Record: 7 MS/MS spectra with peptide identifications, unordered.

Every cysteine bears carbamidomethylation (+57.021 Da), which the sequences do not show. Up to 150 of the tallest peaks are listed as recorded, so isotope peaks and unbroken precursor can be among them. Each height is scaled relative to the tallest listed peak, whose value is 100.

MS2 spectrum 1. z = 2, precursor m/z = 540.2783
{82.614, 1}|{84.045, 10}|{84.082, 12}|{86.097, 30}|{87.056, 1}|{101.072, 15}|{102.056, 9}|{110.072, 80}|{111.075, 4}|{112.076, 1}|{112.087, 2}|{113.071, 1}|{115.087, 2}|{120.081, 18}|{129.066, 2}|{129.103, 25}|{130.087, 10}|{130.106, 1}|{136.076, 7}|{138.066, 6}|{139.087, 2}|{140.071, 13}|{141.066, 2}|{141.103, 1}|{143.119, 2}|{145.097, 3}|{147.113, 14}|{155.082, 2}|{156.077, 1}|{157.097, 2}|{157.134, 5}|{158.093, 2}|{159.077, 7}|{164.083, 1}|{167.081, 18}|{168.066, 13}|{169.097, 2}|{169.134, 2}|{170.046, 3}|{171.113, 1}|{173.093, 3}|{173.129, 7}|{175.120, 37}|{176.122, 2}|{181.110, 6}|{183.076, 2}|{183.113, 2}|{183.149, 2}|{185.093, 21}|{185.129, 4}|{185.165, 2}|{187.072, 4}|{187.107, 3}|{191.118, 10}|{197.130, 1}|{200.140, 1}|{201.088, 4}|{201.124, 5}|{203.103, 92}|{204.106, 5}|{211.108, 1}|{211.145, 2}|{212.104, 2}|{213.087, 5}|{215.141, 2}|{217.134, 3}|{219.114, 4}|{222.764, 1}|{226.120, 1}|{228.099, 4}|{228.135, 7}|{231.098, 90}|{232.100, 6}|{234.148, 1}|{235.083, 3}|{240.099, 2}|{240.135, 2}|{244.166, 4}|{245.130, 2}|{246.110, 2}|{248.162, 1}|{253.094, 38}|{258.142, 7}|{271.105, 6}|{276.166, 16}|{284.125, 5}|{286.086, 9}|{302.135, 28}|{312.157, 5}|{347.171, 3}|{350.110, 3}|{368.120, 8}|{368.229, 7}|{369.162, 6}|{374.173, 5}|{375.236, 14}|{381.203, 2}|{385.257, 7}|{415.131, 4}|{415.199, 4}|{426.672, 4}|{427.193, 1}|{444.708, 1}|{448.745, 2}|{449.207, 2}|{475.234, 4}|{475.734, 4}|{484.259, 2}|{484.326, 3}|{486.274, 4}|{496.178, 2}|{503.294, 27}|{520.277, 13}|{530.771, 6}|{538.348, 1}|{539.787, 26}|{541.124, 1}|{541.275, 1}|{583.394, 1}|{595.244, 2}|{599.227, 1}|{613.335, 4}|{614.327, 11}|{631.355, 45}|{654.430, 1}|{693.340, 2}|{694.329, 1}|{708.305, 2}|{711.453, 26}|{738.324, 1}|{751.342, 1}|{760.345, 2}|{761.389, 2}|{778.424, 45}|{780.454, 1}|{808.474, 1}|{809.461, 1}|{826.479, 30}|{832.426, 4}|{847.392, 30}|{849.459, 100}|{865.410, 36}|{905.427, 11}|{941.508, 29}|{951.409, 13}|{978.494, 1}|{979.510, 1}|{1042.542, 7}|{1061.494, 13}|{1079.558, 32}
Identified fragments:
* 175.12 = y1+
* 276.17 = y2+
* 375.24 = y3+
* 503.29 = y4+
* 631.36 = y5+
* 778.42 = y6+
* 849.46 = y7+
* 978.49 = y8+
* 231.10 = b2+
* 302.14 = b3+
* 449.21 = b4+
* 905.43 = b8+
* 158.09 = y1-NH3+
* 486.27 = y4-NH3+
* 613.34 = y5-H2O+
* 614.33 = y5-NH3+
* 761.39 = y6-NH3+
* 381.20 = y6-NH3++
* 832.43 = y7-NH3+
* 213.09 = b2-H2O+
* 284.13 = b3-H2O+
* 203.10 = a2+
* 173.09 = int(EA-CO)
* 173.13 = int(VT-CO)
* 183.08 = int(EA-H2O)
* 183.11 = int(VT-H2O)
* 191.12 = int(AF-CO)
* 200.14 = int(QV-CO)
* 201.09 = int(EA)
* 201.12 = int(VT)
* 219.11 = int(AF)
* 228.14 = int(QV)
* 347.17 = int(AFQ)
* 475.23 = int(AFQQ)
* 84.05 = immonium E-H2O
* 101.07 = immonium Q
* 102.06 = immonium E
* 112.09 = immonium R-NH3
* 120.08 = immonium F
* 176.12 = y1+ 13C
* 204.11 = a2+ 13C
* 232.10 = b2+ 13C
Possible peptides:
* TEAFQQVTR	99%

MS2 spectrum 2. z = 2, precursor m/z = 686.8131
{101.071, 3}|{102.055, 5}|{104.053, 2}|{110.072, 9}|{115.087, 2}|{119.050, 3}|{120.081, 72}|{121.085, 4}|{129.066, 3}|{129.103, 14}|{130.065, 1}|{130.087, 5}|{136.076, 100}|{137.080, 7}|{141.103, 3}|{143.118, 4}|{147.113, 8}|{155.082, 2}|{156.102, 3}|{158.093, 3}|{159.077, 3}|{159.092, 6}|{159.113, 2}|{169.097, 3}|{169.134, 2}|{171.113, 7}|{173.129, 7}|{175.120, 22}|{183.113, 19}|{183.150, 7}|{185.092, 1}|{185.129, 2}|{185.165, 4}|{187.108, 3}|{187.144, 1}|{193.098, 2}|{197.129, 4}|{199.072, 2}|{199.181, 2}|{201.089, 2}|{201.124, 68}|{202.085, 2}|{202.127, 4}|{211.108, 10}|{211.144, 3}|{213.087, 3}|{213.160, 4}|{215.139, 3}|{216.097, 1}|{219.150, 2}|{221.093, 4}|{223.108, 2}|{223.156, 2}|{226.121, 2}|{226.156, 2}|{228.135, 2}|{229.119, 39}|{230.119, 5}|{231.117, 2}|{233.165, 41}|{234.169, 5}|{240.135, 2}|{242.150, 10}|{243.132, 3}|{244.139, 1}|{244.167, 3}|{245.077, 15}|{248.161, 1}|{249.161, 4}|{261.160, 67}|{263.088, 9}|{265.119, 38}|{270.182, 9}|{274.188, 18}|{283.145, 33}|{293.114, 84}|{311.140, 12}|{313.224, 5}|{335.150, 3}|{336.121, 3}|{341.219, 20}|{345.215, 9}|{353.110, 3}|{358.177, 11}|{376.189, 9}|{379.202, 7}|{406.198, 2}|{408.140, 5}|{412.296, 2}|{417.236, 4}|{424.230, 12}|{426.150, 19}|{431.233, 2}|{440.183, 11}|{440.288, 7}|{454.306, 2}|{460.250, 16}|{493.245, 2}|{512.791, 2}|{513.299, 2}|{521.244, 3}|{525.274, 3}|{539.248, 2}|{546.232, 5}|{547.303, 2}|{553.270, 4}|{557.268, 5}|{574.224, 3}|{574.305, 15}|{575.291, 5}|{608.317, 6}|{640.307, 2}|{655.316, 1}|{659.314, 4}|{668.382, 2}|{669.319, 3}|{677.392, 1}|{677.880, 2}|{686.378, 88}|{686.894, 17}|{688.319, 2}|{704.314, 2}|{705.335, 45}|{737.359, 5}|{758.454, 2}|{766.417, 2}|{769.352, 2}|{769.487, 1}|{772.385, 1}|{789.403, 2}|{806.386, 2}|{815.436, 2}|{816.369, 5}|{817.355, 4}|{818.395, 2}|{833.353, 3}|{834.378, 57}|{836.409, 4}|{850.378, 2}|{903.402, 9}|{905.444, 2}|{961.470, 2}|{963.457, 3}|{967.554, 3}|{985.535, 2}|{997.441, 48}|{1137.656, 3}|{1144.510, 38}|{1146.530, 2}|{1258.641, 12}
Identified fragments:
* 175.12 = y1+
* 274.19 = y2+
* 460.25 = y4+
* 705.34 = y6+
* 834.38 = y7+
* 997.44 = y8+
* 1144.51 = y9+
* 229.12 = b2+
* 376.19 = b3+
* 539.25 = b4+
* 158.09 = y1-NH3+
* 557.27 = y5-NH3+
* 816.37 = y7-H2O+
* 817.36 = y7-NH3+
* 211.11 = b2-H2O+
* 358.18 = b3-H2O+
* 521.24 = b4-H2O+
* 102.06 = a1+
* 201.12 = a2+
* 265.12 = int(YE-CO)
* 283.15 = int(FY-CO)
* 293.11 = int(YE)
* 311.14 = int(FY)
* 440.18 = int(FYE)
* 104.05 = immonium M
* 120.08 = immonium F
* 136.08 = immonium Y
* 121.09 = immonium F 13C
* 137.08 = immonium Y 13C
* 202.13 = a2+ 13C
* 230.12 = b2+ 13C
Possible peptides:
* EVFYEMNGEVR	99%

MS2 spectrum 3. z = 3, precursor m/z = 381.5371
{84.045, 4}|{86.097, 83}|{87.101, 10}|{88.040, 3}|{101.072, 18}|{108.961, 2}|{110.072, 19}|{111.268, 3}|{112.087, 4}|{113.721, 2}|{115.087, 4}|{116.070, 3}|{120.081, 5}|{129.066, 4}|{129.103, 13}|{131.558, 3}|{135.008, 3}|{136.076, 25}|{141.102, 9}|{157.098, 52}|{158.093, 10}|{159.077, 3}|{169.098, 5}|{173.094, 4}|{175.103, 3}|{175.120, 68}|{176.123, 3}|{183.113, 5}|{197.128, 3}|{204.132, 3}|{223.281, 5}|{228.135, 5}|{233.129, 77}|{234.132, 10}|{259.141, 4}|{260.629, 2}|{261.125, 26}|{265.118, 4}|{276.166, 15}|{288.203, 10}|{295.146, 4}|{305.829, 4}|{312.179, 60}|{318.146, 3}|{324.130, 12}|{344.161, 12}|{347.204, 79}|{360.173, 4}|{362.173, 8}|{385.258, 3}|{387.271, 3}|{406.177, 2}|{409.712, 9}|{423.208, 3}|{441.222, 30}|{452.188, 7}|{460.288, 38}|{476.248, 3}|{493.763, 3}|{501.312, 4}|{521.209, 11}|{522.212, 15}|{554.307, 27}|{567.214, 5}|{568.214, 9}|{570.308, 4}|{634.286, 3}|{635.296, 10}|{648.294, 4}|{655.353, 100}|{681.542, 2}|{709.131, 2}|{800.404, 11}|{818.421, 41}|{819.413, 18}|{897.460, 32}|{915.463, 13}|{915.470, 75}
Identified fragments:
* 175.12 = y1+
* 312.18 = y2+
* 441.22 = y3+
* 554.31 = y4+
* 655.35 = y5+
* 818.42 = y6+
* 409.71 = y6++
* 915.47 = y7+
* 305.83 = y7+++
* 493.76 = y8++
* 157.10 = b2+
* 228.14 = b3+
* 158.09 = y1-NH3+
* 423.21 = y3-H2O+
* 800.40 = y6-H2O+
* 897.46 = y7-H2O+
* 129.10 = a2+
* 101.07 = int(GA-CO)
* 129.07 = int(GA)
* 141.10 = int(AP-CO)
* 169.10 = int(AP)
* 233.13 = int(PY-CO)
* 261.13 = int(PY)
* 265.12 = int(YT)
* 344.16 = int(PYT-H2O)
* 362.17 = int(PYT)
* 84.05 = immonium E-H2O
* 86.10 = immonium L/I
* 110.07 = immonium H
* 112.09 = immonium R-NH3
* 136.08 = immonium Y
* 87.10 = immonium L/I 13C
* 176.12 = y1+ 13C
* 234.13 = int(PY-CO) 13C
Possible peptides:
* VGAPYTLEHR	99%

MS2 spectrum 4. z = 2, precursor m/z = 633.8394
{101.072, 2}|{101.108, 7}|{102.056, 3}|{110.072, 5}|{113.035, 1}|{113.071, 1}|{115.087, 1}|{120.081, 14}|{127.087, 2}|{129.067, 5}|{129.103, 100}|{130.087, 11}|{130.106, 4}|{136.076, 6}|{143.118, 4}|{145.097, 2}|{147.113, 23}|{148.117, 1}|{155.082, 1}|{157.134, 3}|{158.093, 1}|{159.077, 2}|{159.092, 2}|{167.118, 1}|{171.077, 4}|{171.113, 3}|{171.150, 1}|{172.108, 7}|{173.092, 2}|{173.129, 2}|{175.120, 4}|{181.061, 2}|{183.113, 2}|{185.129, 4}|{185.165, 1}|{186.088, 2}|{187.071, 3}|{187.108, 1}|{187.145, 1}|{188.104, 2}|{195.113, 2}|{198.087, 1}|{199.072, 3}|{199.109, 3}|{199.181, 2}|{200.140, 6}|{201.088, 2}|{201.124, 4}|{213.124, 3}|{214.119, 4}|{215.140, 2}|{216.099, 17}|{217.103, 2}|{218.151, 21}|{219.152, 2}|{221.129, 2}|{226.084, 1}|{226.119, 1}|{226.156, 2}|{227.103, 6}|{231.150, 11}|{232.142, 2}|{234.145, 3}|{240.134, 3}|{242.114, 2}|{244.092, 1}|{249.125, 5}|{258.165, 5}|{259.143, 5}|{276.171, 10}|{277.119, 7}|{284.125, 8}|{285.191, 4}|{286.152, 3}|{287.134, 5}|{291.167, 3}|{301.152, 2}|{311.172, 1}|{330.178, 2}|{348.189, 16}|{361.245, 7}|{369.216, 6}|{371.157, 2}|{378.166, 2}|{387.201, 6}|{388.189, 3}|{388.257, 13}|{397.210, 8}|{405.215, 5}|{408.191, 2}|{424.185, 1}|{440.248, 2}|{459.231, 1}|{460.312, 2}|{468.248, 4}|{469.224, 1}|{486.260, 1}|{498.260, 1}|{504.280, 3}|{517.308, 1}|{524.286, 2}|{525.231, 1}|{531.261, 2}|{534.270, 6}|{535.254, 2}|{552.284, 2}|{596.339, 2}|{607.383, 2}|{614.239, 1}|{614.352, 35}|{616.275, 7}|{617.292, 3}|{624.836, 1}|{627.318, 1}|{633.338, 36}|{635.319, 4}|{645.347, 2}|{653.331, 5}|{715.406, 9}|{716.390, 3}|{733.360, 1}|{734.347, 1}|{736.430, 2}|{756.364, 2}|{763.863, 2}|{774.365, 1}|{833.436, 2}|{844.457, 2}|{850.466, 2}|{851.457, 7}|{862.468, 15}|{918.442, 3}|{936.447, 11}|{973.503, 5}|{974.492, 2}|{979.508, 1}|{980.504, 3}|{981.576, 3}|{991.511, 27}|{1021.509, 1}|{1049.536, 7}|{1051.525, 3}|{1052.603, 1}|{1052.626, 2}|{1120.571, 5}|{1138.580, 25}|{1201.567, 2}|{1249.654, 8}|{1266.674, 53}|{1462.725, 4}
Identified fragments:
* 147.11 = y1+
* 218.15 = y2+
* 388.26 = y4+
* 614.35 = y6+
* 715.41 = y7+
* 862.47 = y8+
* 991.51 = y9+
* 1138.58 = y10+
* 276.17 = b2+
* 405.22 = b3+
* 552.28 = b4+
* 653.33 = b5+
* 936.45 = b8+
* 1049.54 = b9+
* 1120.57 = b10+
* 129.10 = y1-H2O+
* 130.09 = y1-NH3+
* 200.14 = y2-H2O+
* 201.12 = y2-NH3+
* 596.34 = y6-H2O+
* 844.46 = y8-H2O+
* 973.50 = y9-H2O+
* 974.49 = y9-NH3+
* 259.14 = b2-NH3+
* 387.20 = b3-H2O+
* 388.19 = b3-NH3+
* 534.27 = b4-H2O+
* 535.25 = b4-NH3+
* 733.36 = b6-NH3+
* 918.44 = b8-H2O+
* 101.11 = a1+
* 524.29 = a4+
* 624.84 = precursor-H2O++
* 1266.67 = precursor+
* 284.13 = int(PEG)
* 378.17 = int(EFT)
* 397.21 = int(PEGI)
* 424.19 = int(FEF)
* 468.25 = int(PEGIA)
* 102.06 = immonium E
* 120.08 = immonium F
* 130.11 = y1-H2O+ 13C
* 148.12 = y1+ 13C
* 219.15 = y2+ 13C
Possible peptides:
* KFEFTPEGIAK	99%

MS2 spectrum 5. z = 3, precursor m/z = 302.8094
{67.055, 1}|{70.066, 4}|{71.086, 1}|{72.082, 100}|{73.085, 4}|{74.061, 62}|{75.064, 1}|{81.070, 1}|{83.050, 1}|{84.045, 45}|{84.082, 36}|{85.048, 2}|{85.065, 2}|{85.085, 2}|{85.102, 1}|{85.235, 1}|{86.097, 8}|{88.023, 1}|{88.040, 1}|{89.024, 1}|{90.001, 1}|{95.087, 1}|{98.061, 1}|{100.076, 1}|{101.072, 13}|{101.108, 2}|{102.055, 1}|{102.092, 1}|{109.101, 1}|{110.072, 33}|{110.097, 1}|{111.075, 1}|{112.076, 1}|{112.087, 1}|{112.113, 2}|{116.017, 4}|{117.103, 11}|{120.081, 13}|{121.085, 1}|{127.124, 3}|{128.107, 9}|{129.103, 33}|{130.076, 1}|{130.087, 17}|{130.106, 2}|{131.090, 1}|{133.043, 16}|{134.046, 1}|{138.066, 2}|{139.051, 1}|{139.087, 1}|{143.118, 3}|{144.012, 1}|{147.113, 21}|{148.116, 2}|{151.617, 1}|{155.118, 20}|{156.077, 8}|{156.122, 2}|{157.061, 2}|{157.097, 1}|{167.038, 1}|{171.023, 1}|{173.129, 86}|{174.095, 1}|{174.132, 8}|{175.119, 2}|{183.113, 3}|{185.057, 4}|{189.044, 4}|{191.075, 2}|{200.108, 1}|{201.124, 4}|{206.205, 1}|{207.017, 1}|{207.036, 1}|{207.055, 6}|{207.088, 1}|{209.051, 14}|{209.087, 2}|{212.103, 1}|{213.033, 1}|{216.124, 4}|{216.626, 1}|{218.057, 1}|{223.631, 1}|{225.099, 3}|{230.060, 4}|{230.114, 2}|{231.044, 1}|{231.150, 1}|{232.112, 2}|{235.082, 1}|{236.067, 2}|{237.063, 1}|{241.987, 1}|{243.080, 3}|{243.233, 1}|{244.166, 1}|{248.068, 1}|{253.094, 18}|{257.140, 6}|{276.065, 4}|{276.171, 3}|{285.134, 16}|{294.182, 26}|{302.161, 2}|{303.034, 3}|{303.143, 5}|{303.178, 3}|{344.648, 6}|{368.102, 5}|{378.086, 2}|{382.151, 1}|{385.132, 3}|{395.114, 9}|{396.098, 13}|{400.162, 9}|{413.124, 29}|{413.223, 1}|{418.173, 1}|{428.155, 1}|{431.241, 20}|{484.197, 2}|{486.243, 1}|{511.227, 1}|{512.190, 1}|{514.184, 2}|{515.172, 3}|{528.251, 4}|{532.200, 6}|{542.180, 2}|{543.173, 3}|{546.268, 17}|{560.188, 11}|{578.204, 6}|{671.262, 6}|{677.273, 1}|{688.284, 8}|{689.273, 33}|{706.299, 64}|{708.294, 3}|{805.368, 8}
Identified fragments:
* 147.11 = y1+
* 74.06 = y1++
* 294.18 = y2+
* 431.24 = y3+
* 216.12 = y3++
* 546.27 = y4+
* 706.30 = y5+
* 805.37 = y6+
* 201.12 = b2+
* 129.10 = y1-H2O+
* 130.09 = y1-NH3+
* 276.17 = y2-H2O+
* 688.28 = y5-H2O+
* 689.27 = y5-NH3+
* 344.65 = y5-H2O++
* 183.11 = b2-H2O+
* 173.13 = a2+
* 225.10 = int(DH-CO)
* 248.07 = int(CD-CO)
* 253.09 = int(DH)
* 257.14 = int(HF-CO)
* 276.07 = int(CD)
* 285.13 = int(HF)
* 400.16 = int(DHF)
* 413.12 = int(CDH)
* 512.19 = int(VCDH)
* 72.08 = immonium V
* 84.08 = immonium K-NH3
* 88.04 = immonium D
* 101.11 = immonium K
* 110.07 = immonium H
* 120.08 = immonium F
* 133.04 = immonium C(cam)
* 73.09 = immonium V 13C
* 85.09 = immonium K-NH3 13C
* 111.08 = immonium H 13C
* 121.09 = immonium F 13C
* 130.11 = y1-H2O+ 13C
* 131.09 = y1-NH3+ 13C
* 134.05 = immonium C(cam) 13C
* 148.12 = y1+ 13C
* 174.13 = a2+ 13C
* 216.63 = y3++ 13C
Possible peptides:
* TVCDHFK	99%

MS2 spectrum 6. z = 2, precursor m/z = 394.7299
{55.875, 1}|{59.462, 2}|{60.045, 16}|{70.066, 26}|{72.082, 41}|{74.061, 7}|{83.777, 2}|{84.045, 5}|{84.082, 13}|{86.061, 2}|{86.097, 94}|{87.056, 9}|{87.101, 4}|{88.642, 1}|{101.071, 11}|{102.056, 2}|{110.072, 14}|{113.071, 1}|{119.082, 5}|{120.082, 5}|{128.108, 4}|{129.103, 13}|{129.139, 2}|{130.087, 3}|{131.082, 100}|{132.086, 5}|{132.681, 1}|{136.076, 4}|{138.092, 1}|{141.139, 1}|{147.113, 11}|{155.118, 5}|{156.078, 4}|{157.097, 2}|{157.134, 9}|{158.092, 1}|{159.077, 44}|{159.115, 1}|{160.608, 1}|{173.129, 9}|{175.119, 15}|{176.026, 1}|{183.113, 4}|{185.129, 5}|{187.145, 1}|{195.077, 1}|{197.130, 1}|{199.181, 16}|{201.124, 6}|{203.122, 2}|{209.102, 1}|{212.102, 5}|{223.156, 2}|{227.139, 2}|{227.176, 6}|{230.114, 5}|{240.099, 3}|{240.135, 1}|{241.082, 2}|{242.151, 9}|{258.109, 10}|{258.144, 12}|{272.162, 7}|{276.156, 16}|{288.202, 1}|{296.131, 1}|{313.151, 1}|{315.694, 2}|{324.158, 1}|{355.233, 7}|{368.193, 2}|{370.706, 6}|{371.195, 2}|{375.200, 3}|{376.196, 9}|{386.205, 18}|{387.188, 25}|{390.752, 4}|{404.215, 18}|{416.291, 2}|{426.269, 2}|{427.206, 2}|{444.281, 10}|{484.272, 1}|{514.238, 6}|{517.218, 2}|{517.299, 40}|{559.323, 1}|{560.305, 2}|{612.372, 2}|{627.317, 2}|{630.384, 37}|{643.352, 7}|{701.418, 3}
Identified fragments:
* 147.11 = y1+
* 276.16 = y2+
* 404.22 = y3+
* 517.30 = y4+
* 630.38 = y5+
* 315.69 = y5++
* 701.42 = y6+
* 159.08 = b2+
* 272.16 = b3+
* 129.10 = y1-H2O+
* 130.09 = y1-NH3+
* 258.14 = y2-H2O+
* 386.21 = y3-H2O+
* 387.19 = y3-NH3+
* 612.37 = y5-H2O+
* 60.05 = a1+
* 131.08 = a2+
* 157.13 = int(AL-CO)
* 185.13 = int(AL)
* 199.18 = int(LI-CO)
* 227.18 = int(LI)
* 230.11 = int(QE-CO)
* 240.10 = int(QE-H2O)
* 242.15 = int(IQ)
* 258.11 = int(QE)
* 355.23 = int(LIQ)
* 371.20 = int(IQE)
* 426.27 = int(ALIQ)
* 84.05 = immonium E-H2O
* 84.08 = immonium K-NH3
* 86.10 = immonium L/I
* 101.07 = immonium Q
* 102.06 = immonium E
* 87.10 = immonium L/I 13C
* 132.09 = a2+ 13C
Possible peptides:
* SALIQEK	99%

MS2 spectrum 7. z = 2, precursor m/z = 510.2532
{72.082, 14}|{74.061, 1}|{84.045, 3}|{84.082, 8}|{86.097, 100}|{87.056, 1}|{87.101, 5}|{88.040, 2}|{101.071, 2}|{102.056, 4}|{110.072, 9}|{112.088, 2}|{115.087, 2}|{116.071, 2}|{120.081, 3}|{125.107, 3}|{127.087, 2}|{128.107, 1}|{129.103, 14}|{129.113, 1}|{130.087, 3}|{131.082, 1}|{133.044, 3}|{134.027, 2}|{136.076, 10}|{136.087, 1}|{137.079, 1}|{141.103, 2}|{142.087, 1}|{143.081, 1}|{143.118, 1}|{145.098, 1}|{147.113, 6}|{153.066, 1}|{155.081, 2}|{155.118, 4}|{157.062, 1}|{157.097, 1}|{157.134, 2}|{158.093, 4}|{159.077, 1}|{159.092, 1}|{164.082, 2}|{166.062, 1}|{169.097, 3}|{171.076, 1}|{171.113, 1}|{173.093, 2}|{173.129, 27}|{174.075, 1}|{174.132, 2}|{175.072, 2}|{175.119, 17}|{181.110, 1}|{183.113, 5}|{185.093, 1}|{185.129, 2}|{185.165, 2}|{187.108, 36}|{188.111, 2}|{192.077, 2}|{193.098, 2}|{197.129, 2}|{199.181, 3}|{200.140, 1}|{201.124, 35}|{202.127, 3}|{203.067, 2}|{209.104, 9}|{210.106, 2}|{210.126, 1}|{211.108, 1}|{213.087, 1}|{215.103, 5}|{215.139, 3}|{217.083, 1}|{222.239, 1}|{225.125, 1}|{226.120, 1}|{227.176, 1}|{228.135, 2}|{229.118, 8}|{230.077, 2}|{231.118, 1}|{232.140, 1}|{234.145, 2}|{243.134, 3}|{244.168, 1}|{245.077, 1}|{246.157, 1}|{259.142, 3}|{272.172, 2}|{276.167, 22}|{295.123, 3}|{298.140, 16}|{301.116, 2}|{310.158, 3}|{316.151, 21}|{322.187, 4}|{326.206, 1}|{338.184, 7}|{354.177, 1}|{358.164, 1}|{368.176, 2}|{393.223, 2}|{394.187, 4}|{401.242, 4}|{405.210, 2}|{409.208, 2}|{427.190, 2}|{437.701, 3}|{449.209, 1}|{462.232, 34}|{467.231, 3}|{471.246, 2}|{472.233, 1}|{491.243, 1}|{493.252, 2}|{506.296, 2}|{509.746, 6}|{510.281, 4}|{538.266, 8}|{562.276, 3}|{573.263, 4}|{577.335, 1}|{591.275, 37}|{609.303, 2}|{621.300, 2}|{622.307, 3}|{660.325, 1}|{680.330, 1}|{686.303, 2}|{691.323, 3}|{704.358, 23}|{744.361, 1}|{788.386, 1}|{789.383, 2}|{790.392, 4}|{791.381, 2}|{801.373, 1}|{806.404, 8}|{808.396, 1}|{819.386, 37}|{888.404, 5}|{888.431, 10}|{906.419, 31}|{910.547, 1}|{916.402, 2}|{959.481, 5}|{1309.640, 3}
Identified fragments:
* 175.12 = y1+
* 276.17 = y2+
* 405.21 = y3+
* 462.23 = y4+
* 591.28 = y5+
* 704.36 = y6+
* 819.39 = y7+
* 906.42 = y8+
* 201.12 = b2+
* 316.15 = b3+
* 158.09 = y1-NH3+
* 259.14 = y2-NH3+
* 573.26 = y5-H2O+
* 801.37 = y7-H2O+
* 888.40 = y8-H2O+
* 183.11 = b2-H2O+
* 298.14 = b3-H2O+
* 173.13 = a2+
* 175.07 = int(SD-CO)
* 203.07 = int(SD)
* 215.14 = int(LE-CO)
* 225.13 = int(LE-H2O)
* 229.12 = int(DL)
* 243.13 = int(LE)
* 358.16 = int(DLE)
* 74.06 = immonium T
* 84.05 = immonium E-H2O
* 86.10 = immonium L/I
* 88.04 = immonium D
* 102.06 = immonium E
* 112.09 = immonium R-NH3
* 129.11 = immonium R
* 87.10 = immonium L/I 13C
* 174.13 = a2+ 13C
* 202.13 = b2+ 13C
Possible peptides:
* LSDLEGETR	99%

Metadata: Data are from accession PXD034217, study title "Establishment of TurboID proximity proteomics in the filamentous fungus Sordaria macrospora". The biological material was derived from Sordaria macrospora. Digestion of the proteins employed trypsin. Measured on Q Exactive HF. Fragments with a clear isotope pattern were recalculated as singly charged ions.